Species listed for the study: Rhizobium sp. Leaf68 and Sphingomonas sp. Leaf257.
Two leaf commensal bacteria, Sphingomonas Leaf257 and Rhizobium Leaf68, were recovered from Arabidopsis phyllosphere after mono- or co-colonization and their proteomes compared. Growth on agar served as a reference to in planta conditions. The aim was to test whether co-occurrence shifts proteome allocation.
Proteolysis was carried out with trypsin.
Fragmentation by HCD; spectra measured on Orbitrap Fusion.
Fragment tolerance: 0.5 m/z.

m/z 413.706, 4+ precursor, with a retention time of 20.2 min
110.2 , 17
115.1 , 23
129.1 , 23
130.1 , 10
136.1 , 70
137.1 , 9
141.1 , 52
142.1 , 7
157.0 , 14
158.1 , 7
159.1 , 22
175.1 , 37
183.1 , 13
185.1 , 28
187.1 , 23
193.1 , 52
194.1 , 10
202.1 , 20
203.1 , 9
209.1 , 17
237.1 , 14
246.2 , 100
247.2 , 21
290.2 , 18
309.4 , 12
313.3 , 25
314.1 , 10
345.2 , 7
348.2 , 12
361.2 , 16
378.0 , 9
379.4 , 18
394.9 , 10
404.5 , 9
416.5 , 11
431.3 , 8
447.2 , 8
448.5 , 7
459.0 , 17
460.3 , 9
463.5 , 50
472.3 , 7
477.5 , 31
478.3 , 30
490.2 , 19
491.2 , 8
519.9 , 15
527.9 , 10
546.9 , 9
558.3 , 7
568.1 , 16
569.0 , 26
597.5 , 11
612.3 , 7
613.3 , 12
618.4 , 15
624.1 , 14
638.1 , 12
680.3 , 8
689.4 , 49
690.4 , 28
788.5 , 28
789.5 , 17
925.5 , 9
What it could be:
  ADSNEPIHVAKEDAR, 0.99
Modifications: none
Molecular formula: C68H110N22O26
Bonds covered: 9 of 14
Protein match: Uncharacterized protein (N4G62_11485, A0ABU5LRT1)
Protein positions: 2-16
Measured neutral mass: 1650.795 Da
Peak labels: 110.2 = H immonium, 159.1 = a2, 175.1 = y1, 187.1 = b2, 246.2 = y2 or a3, 345.2 = y6 2+, 361.2 = y3, 394.9 = y7 2+, 463.5 = y8 2+, 472.3 = y4-H2O, 490.2 = y4, 491.2 = y4 isotope, 519.9 = y9 2+, 618.4 = y5, 689.4 = y6, 690.4 = y6 isotope, 788.5 = y7, 789.5 = y7 isotope, 925.5 = y8